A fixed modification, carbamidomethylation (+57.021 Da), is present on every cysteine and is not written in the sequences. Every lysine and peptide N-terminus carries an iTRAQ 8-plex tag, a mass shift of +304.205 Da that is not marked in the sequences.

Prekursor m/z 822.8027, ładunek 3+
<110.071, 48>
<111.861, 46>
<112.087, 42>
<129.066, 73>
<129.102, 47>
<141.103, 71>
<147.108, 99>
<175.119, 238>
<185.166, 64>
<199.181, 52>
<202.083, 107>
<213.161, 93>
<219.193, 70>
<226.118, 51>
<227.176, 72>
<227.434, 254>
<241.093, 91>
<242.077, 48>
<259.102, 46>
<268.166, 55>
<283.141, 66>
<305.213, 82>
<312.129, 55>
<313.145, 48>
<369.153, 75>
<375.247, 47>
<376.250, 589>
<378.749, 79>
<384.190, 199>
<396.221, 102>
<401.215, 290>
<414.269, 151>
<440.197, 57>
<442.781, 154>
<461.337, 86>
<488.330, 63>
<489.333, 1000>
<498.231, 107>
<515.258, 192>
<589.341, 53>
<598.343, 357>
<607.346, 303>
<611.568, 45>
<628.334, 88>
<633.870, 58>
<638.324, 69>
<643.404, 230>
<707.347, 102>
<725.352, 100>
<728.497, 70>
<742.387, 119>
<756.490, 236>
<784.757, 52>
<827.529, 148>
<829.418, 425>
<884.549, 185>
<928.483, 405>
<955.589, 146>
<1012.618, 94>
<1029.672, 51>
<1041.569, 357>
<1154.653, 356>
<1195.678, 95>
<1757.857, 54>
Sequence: AIPGLAGAGNSVLLVSNLNPER, probability 99%
Modifications: only the fixed ones | Monoisotopic mass: 2465.3909 Da | Error: -1.9 ppm | Intensity explained: 71% | Cleavages seen: 17 of 21 | Protein match: Polypyrimidine tract-binding protein 1 (PTBP1, A0A8C2S471) | Location: 353-374 | Observed mass: 2465.386 Da
Matched peaks: 175.119 is y1+, 401.215 is y3+, 515.258 is y4+, 628.334 is y5+, 742.387 is y6+, 829.418 is y7+, 928.483 is y8+, 1041.569 is y9+, 1154.653 is y10+, 376.250 is b1+, 489.333 is b2+, 643.404 is b4+, 756.490 is b5+, 827.529 is b6+, 884.549 is b7+, 955.589 is b8+, 1012.618 is b9+, 384.190 is y3-NH3+, 498.231 is y4-NH3+, 725.352 is y6-NH3+, 1195.678 is b11-H2O+, 461.337 is a2+, 728.497 is a5+, 129.066 is internal AG, 185.166 is internal VL-CO, 199.181 is internal LL-CO, 202.083 is internal NS, 213.161 is internal VL, 227.176 is internal LL, 241.093 is internal GNS-H2O, 259.102 is internal GNS, 268.166 is internal IPG, 396.221 is internal PGLAG, 112.087 is immonium R-NH3, 305.213 is whole tag

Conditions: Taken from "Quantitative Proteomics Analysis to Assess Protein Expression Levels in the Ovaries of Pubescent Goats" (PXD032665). The origin of the sample is Capra hircus. Sample details: strain: Anhui white goat; material: ovary; itraq mix: prepubertal and pubertal ovaries. Digested with trypsin. The spectra were recorded on Q Exactive HF.